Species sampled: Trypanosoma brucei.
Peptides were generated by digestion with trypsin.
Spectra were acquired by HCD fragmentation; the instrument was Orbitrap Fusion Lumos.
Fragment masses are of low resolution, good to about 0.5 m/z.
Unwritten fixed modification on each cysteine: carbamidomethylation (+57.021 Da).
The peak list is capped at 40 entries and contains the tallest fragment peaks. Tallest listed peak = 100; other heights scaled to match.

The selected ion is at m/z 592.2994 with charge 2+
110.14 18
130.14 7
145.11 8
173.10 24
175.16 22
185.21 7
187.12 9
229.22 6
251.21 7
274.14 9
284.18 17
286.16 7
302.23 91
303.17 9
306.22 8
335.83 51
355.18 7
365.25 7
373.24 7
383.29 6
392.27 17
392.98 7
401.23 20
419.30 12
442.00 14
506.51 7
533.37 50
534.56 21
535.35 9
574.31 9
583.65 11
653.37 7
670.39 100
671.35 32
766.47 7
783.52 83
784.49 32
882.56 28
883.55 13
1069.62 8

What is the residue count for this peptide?
Its length is 10 residues.

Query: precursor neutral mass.
1182.584 Da, calculated as (m/z − 1.00728) × 2.

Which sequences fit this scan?
DGEVLHNLMR (confidence 0.99)

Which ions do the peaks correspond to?
670.39 = y5, 302.23 = b3, 783.52 = y6, 335.83 = y5(2+), 533.37 = y4, 671.35 = y5+i, 784.49 = y6+i, 882.56 = y7, 173.10 = b2, 175.16 = y1, 534.56 = y4+i, 401.23 = b4, 110.14 = imm H, 392.27 = y6(2+), 284.18 = b3-18, 442.00 = y7(2+), 883.55 = y7+i, 419.30 = y3, 583.65 = precursor-18(2+), 274.14 = a3, 306.22 = y2, 145.11 = a2, 653.37 = y5-17, 373.24 = a4, 506.51 = y8(2+), 766.47 = y6-17

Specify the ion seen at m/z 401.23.
The signal at m/z 401.23 corresponds to b4, namely the first 4 residues (DGEV), charge 1+.

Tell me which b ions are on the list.
b2, b3 and b4.

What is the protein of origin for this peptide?
Uncharacterized protein (Tb09.160.4750, Q38ET1), residues 267 to 276.